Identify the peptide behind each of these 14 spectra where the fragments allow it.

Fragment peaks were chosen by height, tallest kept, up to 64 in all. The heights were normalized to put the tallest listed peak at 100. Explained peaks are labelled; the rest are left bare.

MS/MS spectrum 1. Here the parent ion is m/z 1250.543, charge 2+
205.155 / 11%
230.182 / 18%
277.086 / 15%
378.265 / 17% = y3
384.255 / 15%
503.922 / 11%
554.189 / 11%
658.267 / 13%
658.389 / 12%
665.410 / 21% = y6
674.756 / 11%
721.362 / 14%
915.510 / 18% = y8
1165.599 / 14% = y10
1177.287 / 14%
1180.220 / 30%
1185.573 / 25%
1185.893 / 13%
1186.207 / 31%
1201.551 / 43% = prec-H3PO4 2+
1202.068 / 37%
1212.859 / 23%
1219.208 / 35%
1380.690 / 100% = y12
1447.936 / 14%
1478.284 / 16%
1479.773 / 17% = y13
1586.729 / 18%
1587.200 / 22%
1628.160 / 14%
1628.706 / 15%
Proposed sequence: EGSGGSTS[+79.9663]DYVSQSYSYSSILNK[+4.0251], probability 25% / EGSGGS[+79.9663]TSDYVSQSYSYSSILNK[+4.0251], probability 25% / EGS[+79.9663]GGSTSDYVSQSYSYSSILNK[+4.0251], probability 20% / EGSGGST[+79.9663]SDYVSQSYSYSSILNK[+4.0251], probability 15% / none of these, probability 15%

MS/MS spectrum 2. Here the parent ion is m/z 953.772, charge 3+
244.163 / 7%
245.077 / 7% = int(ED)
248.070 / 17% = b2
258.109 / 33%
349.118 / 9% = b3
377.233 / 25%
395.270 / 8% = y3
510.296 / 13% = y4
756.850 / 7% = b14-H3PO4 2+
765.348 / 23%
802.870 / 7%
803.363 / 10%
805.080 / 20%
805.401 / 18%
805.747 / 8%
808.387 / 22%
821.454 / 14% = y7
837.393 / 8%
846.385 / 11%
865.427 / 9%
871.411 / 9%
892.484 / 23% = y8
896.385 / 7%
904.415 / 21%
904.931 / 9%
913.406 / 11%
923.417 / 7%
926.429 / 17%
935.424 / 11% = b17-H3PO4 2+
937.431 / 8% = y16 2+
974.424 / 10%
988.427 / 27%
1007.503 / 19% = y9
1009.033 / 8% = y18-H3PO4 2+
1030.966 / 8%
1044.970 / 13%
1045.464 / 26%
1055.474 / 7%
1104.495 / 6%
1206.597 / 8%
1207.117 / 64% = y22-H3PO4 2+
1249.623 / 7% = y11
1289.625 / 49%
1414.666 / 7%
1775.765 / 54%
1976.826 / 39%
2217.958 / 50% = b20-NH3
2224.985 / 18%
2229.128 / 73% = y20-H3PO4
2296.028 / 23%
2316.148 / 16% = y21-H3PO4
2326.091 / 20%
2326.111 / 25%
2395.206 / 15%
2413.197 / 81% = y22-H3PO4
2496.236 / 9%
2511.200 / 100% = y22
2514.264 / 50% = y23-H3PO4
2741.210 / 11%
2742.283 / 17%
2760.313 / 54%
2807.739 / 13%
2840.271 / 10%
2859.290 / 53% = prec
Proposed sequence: SC[+57.0215]TPSPDQISHR[+6.0201]AS[+79.9663]LEDAPVDDLTR[+6.0201], probability 50% / SC[+57.0215]TPSPDQIS[+79.9663]HR[+6.0201]ASLEDAPVDDLTR[+6.0201], probability 45%

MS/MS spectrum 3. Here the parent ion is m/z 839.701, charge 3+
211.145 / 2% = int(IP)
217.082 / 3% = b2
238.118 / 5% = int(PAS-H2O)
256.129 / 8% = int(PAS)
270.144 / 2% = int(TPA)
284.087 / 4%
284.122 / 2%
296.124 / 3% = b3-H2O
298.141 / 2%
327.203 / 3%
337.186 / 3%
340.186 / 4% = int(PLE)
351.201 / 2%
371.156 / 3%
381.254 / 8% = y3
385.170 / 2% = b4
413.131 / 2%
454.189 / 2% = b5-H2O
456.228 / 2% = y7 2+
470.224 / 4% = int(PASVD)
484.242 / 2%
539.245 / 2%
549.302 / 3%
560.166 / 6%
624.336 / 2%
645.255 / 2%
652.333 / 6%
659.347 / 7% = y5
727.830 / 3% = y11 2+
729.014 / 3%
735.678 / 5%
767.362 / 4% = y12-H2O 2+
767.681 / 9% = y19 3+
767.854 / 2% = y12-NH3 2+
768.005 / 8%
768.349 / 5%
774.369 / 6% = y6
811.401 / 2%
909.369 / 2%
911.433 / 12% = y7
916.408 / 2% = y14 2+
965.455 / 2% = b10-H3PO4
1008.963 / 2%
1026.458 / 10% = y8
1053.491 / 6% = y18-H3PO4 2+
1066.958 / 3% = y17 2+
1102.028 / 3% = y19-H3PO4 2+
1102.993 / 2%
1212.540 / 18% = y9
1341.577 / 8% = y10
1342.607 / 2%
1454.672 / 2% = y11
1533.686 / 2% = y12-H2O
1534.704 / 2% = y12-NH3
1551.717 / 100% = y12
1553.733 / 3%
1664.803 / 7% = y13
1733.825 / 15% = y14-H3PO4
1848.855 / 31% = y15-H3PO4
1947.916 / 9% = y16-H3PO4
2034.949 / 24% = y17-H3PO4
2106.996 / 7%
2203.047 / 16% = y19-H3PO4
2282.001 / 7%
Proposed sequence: DTPASVDS[+79.9663]IPLEWDHDYDLSR[+6.0201], probability 90% / DTPAS[+79.9663]VDSIPLEWDHDYDLSR[+6.0201], probability 5%

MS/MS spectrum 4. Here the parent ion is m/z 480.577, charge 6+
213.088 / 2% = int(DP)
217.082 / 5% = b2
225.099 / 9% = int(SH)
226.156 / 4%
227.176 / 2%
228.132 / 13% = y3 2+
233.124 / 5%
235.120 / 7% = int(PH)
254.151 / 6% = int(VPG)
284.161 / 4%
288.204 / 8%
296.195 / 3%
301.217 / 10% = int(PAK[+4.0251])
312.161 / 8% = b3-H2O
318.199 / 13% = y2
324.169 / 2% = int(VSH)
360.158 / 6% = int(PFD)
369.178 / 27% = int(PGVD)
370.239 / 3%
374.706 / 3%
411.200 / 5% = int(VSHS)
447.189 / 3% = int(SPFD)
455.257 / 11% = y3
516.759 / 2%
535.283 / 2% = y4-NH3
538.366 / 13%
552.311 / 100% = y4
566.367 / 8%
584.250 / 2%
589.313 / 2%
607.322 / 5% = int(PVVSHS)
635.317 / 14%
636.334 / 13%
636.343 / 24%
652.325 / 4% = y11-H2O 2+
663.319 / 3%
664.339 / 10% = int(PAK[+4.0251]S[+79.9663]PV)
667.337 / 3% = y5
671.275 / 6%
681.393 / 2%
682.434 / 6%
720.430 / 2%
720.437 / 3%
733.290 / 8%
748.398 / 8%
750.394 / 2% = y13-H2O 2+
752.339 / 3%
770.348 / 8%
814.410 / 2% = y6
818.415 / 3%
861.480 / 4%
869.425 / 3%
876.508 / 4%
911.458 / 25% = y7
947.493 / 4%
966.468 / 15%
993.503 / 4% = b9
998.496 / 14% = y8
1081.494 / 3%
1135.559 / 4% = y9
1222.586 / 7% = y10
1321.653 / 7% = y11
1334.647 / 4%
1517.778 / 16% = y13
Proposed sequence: ESIPAK[+4.0251]S[+79.9663]PVPGVDPVVSHSPFDPHHR[+6.0201], probability 95%

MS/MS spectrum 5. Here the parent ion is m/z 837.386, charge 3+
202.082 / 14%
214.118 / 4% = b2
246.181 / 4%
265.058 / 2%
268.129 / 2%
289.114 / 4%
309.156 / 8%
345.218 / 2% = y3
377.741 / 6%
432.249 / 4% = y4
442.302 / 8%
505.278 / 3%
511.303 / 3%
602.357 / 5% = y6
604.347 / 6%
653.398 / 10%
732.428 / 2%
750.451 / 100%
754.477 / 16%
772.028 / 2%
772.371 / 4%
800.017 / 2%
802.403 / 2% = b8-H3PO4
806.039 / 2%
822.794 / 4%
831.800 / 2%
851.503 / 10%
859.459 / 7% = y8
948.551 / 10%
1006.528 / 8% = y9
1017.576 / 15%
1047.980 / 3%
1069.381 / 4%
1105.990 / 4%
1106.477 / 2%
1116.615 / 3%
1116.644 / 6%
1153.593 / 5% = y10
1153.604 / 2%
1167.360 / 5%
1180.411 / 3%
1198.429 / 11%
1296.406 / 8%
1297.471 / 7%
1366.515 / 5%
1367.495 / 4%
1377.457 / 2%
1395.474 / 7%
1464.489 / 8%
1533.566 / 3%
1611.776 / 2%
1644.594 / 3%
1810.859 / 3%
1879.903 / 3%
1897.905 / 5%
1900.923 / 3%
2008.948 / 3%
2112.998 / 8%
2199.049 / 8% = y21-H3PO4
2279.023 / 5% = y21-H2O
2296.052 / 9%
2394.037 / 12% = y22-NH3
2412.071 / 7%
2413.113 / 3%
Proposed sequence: VNSNGK[+4.0251]ES[+79.9663]PGSSEFFQEAVSHGK[+4.0251], probability 55% / VNSNGK[+4.0251]ESPGS[+79.9663]SEFFQEAVSHGK[+4.0251], probability 15% / VNSNGK[+4.0251]ESPGSS[+79.9663]EFFQEAVSHGK[+4.0251], probability 15% / VNS[+79.9663]NGK[+4.0251]ESPGSSEFFQEAVSHGK[+4.0251], probability 5%

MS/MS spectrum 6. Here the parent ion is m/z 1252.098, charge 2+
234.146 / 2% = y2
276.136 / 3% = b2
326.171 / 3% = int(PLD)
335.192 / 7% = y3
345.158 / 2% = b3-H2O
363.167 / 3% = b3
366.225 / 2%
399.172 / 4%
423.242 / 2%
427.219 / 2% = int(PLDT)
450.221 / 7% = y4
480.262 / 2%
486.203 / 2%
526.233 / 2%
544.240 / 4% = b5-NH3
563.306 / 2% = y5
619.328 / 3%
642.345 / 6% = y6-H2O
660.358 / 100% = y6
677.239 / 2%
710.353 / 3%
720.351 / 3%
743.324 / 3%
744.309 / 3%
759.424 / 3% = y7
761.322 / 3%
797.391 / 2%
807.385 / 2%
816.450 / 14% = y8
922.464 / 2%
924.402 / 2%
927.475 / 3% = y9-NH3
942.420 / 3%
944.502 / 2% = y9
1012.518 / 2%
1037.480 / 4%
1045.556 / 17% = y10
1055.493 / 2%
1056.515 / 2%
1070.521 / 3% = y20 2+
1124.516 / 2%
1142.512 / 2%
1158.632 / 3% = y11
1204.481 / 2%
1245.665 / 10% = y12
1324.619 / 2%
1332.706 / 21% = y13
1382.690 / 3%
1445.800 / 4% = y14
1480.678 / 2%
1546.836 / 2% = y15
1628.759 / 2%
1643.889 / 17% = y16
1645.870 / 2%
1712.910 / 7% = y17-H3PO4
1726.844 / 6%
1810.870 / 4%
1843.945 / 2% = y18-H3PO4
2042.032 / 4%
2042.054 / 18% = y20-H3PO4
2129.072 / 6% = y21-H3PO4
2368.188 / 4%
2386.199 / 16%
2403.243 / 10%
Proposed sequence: QFSPTMS[+79.9663]PTLSSITQGVPLDTSK picked at isotope +1, probability 99%

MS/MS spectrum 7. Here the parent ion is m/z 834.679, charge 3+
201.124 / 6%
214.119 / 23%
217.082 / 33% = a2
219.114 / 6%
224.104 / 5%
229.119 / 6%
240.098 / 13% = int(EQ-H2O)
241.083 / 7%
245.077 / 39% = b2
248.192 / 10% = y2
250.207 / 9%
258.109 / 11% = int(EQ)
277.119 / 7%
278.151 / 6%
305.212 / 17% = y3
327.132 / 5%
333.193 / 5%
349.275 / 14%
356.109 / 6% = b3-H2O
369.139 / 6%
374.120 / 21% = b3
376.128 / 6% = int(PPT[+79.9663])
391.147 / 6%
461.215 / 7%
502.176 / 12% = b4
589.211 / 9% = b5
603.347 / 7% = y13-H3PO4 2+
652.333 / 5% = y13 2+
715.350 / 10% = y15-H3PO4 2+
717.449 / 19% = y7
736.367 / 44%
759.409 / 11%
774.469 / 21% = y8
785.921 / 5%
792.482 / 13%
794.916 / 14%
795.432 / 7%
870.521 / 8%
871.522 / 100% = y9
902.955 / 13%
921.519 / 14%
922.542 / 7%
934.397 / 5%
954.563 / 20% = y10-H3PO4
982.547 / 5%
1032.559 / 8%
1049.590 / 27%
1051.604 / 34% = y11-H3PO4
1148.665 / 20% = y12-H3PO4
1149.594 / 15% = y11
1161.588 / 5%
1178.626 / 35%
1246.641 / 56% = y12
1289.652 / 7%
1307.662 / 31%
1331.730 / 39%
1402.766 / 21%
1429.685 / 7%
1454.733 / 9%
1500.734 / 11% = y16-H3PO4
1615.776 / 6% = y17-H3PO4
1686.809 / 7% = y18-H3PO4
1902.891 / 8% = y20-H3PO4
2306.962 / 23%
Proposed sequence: DEEQSEADAGS[+79.9663]GPPT[+79.9663]PGPTTLGPK[+4.0251], probability 98%

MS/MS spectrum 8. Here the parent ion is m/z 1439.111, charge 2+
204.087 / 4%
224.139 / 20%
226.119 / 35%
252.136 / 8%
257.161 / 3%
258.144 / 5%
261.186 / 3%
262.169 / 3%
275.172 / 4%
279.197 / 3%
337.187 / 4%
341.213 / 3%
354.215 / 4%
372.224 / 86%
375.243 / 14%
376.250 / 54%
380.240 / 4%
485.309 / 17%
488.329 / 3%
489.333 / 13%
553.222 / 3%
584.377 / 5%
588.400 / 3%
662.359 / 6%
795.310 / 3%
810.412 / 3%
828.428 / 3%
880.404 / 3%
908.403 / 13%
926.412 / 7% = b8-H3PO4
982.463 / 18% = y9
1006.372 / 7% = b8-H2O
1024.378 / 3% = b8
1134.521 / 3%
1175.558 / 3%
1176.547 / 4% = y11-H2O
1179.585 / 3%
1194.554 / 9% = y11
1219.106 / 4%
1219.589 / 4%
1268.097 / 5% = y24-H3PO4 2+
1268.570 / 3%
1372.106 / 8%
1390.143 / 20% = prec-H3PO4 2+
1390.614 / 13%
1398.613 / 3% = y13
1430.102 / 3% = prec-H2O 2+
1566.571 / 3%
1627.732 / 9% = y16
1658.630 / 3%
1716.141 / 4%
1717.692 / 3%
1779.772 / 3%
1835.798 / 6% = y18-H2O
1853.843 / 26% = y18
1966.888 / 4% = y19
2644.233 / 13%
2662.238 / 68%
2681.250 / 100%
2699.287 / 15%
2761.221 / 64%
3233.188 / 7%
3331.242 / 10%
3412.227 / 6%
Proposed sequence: EDS[+79.9663]R[+6.0201]GS[+79.9663]LIPEGATGFPDQGNTGENTR[+6.0201], probability 90%

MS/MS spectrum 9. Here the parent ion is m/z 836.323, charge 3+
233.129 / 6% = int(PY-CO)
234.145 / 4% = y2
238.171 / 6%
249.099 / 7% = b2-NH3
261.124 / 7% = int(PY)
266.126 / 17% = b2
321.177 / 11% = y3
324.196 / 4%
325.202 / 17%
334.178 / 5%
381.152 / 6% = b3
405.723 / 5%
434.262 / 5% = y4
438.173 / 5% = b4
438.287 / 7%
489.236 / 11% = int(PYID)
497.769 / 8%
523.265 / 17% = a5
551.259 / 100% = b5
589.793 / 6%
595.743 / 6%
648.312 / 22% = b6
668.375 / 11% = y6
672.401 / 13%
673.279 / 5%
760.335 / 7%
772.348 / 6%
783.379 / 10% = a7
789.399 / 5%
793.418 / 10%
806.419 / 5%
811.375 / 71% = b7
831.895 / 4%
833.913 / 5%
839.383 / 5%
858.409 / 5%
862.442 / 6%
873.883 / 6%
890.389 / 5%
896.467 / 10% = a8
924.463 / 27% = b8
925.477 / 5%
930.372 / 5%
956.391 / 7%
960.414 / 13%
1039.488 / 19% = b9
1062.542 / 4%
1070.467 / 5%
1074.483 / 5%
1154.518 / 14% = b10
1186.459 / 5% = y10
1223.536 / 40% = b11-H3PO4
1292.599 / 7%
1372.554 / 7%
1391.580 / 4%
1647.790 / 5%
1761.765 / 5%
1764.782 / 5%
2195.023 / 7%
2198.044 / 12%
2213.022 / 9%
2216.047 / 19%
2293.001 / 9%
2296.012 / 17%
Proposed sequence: HQDGLPYIDDS[+79.9663]PS[+79.9663]SS[+79.9663]PHLSSK, probability 50% / HQDGLPYIDDS[+79.9663]PSS[+79.9663]S[+79.9663]PHLSSK, probability 40% / HQDGLPYIDDS[+79.9663]PS[+79.9663]S[+79.9663]SPHLSSK, probability 10%

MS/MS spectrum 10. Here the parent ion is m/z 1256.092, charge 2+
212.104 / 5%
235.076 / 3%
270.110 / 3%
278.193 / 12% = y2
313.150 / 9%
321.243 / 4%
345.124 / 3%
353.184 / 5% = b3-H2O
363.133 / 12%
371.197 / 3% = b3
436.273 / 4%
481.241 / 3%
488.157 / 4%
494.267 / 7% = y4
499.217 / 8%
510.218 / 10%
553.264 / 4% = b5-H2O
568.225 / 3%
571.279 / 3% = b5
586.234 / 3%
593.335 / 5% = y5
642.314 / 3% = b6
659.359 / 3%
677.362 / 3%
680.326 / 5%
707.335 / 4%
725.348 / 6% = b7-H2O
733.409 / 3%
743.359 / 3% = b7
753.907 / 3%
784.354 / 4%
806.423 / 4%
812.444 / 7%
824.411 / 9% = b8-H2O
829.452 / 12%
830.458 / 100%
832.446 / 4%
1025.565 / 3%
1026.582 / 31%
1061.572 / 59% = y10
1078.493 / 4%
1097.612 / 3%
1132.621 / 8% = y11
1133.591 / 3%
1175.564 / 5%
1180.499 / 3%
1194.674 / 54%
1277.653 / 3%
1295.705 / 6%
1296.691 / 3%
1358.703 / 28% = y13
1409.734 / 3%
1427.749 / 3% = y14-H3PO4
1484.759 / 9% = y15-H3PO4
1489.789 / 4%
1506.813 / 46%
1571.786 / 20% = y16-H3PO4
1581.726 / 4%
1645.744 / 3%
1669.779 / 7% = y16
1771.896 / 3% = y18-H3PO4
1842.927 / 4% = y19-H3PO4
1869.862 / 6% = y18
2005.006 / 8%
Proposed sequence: ELQAEATVSGS[+79.9663]PEAPGTNVVSEPR[+6.0201], probability 95%

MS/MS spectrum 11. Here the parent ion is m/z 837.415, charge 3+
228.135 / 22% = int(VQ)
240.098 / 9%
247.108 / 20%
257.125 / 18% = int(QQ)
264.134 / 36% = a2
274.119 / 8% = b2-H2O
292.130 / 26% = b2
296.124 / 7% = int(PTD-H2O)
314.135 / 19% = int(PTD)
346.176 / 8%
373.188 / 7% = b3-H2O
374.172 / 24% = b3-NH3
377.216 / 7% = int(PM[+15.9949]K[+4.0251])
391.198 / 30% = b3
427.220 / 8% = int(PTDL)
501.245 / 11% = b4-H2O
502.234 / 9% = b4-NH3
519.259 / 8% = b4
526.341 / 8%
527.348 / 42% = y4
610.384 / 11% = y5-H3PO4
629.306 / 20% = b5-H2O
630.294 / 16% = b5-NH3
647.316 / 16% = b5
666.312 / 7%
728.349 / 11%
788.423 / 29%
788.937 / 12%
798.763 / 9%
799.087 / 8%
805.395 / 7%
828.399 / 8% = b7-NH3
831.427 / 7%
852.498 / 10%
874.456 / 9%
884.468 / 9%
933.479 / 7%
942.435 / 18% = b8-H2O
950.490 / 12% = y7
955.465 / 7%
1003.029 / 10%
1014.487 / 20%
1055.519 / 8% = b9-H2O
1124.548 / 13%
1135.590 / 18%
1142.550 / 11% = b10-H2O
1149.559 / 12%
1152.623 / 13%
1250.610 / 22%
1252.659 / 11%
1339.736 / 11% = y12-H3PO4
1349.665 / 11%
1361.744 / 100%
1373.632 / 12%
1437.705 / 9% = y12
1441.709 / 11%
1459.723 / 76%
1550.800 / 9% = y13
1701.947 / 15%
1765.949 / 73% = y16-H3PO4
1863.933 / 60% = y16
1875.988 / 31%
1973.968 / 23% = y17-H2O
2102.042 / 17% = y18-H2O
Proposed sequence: QYVQQPTDLSVDSVELT[+79.9663]PM[+15.9949]K[+4.0251]K[+4.0251], probability 90%

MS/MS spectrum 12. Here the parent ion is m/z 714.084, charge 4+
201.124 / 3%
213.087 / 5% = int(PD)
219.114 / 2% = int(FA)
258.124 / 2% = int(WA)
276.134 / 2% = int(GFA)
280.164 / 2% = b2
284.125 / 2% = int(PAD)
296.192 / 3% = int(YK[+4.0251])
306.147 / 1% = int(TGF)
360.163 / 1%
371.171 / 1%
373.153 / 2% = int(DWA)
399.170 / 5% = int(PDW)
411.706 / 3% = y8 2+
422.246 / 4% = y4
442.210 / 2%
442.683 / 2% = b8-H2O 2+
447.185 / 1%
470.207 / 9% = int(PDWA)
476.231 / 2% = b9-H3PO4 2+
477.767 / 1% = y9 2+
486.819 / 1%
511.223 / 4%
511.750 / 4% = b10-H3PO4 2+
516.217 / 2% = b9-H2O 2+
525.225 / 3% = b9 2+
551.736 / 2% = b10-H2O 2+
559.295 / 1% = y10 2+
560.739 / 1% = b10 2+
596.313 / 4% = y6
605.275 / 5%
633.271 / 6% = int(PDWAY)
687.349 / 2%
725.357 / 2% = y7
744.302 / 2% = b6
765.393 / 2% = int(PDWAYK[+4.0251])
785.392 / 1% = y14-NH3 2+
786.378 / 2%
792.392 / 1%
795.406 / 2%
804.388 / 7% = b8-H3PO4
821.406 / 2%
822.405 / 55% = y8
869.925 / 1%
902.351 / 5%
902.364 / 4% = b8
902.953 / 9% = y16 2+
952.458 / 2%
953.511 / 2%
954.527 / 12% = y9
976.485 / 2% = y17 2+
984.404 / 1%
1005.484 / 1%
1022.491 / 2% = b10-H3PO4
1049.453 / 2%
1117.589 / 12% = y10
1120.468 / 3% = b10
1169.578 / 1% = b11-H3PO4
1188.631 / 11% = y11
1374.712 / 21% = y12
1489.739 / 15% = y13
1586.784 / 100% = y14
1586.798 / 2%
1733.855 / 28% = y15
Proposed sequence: M[+15.9949]K[+4.0251]T[+79.9663]PADTGFAFPDWAYK[+4.0251]PESSPGSR[+6.0201], probability 98%

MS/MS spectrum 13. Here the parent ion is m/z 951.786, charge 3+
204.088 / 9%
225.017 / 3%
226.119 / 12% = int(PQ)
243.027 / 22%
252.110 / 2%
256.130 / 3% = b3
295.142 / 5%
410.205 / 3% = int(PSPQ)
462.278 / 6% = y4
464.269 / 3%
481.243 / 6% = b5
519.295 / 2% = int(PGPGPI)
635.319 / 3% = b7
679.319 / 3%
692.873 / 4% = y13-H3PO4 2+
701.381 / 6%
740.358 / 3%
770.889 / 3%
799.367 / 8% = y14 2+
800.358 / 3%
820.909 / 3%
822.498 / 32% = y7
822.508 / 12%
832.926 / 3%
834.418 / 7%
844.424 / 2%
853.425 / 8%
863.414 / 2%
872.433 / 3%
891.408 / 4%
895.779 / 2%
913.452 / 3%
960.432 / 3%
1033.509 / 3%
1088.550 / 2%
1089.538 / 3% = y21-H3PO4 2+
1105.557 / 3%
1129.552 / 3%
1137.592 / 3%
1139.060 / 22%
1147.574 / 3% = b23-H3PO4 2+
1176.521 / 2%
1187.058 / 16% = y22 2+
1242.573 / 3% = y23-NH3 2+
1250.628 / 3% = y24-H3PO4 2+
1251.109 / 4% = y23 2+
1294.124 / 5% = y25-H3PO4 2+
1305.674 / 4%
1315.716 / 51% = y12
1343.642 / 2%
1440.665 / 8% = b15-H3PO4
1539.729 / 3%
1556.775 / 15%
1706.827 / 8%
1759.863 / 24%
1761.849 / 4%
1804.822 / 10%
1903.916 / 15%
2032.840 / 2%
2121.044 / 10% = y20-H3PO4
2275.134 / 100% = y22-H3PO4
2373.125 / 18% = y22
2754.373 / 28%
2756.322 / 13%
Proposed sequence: APSPQPGPGPIC[+57.0215]PDS[+79.9663]PPSPDPTR[+6.0201]PPSR[+6.0201], probability 80% / APSPQPGPGPIC[+57.0215]PDSPPS[+79.9663]PDPTR[+6.0201]PPSR[+6.0201], probability 10%

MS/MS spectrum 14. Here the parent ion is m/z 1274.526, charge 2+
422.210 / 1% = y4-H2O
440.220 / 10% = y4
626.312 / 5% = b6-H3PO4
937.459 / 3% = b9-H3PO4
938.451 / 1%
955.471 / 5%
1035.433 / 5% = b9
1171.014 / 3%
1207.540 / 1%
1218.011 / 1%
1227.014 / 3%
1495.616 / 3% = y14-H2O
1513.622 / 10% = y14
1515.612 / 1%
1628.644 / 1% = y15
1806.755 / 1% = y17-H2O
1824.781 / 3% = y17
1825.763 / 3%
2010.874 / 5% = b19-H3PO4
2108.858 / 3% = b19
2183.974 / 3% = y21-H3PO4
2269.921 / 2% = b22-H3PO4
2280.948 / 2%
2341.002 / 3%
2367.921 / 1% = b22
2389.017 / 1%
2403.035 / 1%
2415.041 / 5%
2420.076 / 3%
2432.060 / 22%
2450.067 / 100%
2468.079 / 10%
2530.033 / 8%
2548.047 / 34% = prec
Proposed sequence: HEAGR[+6.0201]S[+79.9663]PVDSLSSC[+57.0215]SSSYDGSDR[+6.0201], probability 90%

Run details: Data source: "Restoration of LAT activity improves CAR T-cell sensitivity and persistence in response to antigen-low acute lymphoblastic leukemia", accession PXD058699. The sample was sourced from Homo sapiens. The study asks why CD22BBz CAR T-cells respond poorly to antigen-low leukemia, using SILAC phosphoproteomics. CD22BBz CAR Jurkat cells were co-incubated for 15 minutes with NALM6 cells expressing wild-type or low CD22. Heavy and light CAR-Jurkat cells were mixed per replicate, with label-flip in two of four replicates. SDS/TCEP lysis, SP3 digestion with Lys-C/trypsin, TiO2 then Fe-NTA phosphopeptide enrichment, high-pH C18 fractionation into 12 concatenated fractions; SILAC (light/medium/heavy) analysed on Q Exactive HF-X. The proteins had been digested by trypsin. Source instrument: Q Exactive HF-X. Processing: isotope clusters collapsed and converted to charge 1; other peaks left as measured.